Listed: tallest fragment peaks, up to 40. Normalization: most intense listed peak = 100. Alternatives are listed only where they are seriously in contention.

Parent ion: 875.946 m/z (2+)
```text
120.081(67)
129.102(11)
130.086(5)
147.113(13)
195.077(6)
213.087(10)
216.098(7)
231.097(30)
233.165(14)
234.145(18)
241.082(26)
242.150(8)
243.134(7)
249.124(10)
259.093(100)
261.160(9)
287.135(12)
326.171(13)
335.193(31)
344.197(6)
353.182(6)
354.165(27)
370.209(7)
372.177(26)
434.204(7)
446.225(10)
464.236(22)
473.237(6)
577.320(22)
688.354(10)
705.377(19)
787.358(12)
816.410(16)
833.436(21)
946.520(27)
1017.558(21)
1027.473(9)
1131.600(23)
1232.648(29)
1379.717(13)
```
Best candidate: EELFTNALQQLETSK (prob. 0.99)
Theoretical neutral mass: 1749.8785 Da; Intensity explained: 92%; Cleavages seen: 13 of 14; Observed mass: 1749.877 Da; Stretches of unproven order: none
Fragment annotation: 259.093 b2, 120.081 immonium F, 335.193 y3, 231.097 a2, 1232.648 y11, 354.165 b3-H2O, 946.520 y8, 241.082 b2-H2O, 372.177 b3, 1131.600 y10, 577.320 y5, 464.236 y4, 833.436 y7, 1017.558 y9, 705.377 y6, 234.145 y2, 816.410 y7-NH3, 233.165 int LF-CO, 147.113 y1, 1379.717 y12, 287.135 int TNA, 787.358 b7-H2O, 129.102 y1-H2O, 688.354 y6-NH3, 446.225 y4-H2O, 249.124 int FT, 261.160 int LF, 242.150 int LQ, 243.134 int EL, 434.204 int FTNA, 216.098 int TN, 370.209 int LQQ, 130.086 y1-NH3

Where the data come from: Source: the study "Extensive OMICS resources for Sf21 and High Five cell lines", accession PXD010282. The study's record names Spodoptera frugiperda and Trichoplusia ni. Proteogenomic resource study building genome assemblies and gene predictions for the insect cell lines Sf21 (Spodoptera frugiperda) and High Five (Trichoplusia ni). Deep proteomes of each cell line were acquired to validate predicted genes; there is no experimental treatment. Experimental condition: strain: Sf21; material: cells; extract: tryptic peptides, high pH reversed-phase prefractionated; method: MaxQuant Andromeda peak list, HCD FTMS. Digestion of the proteins employed trypsin. Charge deconvolution was applied to those fragments whose charge was readable.